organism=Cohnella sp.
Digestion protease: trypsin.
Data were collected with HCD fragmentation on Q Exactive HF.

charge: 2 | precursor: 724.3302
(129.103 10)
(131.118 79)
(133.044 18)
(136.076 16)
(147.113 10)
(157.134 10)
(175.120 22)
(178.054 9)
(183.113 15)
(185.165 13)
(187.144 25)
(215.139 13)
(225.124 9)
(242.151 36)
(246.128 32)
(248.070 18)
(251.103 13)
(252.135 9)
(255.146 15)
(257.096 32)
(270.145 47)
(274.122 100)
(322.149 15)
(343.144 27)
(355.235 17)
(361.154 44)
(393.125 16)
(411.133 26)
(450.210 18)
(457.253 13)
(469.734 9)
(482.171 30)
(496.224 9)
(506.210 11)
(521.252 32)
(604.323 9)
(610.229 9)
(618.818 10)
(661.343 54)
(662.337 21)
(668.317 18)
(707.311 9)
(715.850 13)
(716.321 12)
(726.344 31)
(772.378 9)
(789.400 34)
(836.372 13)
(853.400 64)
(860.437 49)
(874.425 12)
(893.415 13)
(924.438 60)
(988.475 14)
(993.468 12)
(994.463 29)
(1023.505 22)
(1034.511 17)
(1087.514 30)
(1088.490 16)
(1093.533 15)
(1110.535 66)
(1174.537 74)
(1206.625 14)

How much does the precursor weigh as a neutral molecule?
1446.646 Da, where the mass equals 2 times (m/z − 1.00728).

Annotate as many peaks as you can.
y1 175.120, y2 322.149, y3 450.210, y4 521.252, y5 668.317, y7 853.400, y8 924.438, y9 1087.514, y10 1174.537, b2 274.122, b3 361.154, y4-CH4SO 457.253, y5-CH4SO 604.323, y6-CH4SO 661.343, y7-CH4SO 789.400, y7-NH3 836.372, y8-CH4SO 860.437, y9-CH4SO 1023.505, y10-CH4SO 1110.535, b3-H2O 343.144, b4-H2O 506.210, a2 246.128, C(+57.02)SY-H2O internal 393.125, C(+57.02)SY internal 411.133, C(+57.02)SYA internal 482.171, imm C(cam) 133.044, imm Y 136.076

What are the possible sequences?
1. IC(+57.02)SYAQGFAQM(+15.99)R: 0.99

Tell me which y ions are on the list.
y1, y2, y3, y4, y5, y7, y8, y9 and y10.

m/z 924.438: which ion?
That peak, m/z 924.438, is y8: the last 8 residues (AQGFAQMR), charge 1+.

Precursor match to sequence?
The error is +5.1 ppm relative to the theoretical m/z of 724.3265.

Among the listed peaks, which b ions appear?
b2 and b3.